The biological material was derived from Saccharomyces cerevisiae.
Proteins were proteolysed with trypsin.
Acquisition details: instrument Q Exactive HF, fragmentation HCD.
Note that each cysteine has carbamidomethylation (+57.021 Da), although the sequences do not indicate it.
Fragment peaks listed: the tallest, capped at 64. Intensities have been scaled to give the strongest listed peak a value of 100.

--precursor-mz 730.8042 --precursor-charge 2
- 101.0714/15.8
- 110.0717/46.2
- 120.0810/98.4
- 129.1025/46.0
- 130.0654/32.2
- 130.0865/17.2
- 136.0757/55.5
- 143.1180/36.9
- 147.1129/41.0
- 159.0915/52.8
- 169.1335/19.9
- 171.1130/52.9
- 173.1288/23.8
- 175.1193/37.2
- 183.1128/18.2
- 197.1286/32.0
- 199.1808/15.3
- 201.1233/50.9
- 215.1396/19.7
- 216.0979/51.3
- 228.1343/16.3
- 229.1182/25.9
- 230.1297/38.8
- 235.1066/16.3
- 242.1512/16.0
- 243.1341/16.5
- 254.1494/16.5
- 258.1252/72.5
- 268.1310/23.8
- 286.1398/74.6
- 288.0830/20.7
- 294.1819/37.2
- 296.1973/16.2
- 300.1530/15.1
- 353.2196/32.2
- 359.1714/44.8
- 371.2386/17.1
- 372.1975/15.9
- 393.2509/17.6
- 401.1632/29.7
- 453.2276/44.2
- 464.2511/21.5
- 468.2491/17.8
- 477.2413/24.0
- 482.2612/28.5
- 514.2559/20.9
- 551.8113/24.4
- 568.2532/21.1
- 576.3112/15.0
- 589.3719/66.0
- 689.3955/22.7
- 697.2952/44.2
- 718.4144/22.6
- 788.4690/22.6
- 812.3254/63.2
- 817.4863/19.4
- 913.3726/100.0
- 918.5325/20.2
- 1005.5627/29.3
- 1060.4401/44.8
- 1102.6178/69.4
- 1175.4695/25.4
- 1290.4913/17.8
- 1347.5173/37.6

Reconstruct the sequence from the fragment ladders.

Precursor neutral mass is 1459.594 Da (m/z 730.8042, charge state 2+).

y series | from C-terminus | start H2O + H+ (19.018):
y1 175.1193: +156.1015 = R
y3 453.2276: +278.1083 = a gap that may be D + Y, or F + M (this step gives no order)
y4 568.2532: +115.0256 = D
y5 697.2952: +129.0420 = E
y6 812.3254: +115.0302 = D
y7 913.3726: +101.0472 = T
y8 1060.4401: +147.0675 = F
y9 1175.4695: +115.0294 = D
y10 1290.4913: +115.0218 = D
y11 1347.5173: +57.0260 = G
Last y -> MH+ (whole peptide): 113.08 = L/I

Take a proton (1.007) as the start and read the b series from the N-terminus:
b2 171.1130: +170.1057 = a gap that may be A + V, or G + L/I (this step gives no order)
b3 286.1398: +115.0268 = D
b4 401.1632: +115.0234 = D

Sequence with mass gaps: LGDDFTDED<278.1083>R. L is written for L/I.

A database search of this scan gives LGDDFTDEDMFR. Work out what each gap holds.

Gap 278.1083 -> MF (278.109)
Peptide mass: 1459.593 Da (calculated).

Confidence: very strong
Peak assignments:
120.0810: immonium F
143.1180: a2
171.1130: b2
175.1193: y1
268.1310: b3-H2O
286.1398: b3
288.0830: GDD internal
401.1632: b4
453.2276: y3
568.2532: y4
697.2952: y5
812.3254: y6
913.3726: y7
1060.4401: y8
1175.4695: y9
1290.4913: y10
1347.5173: y11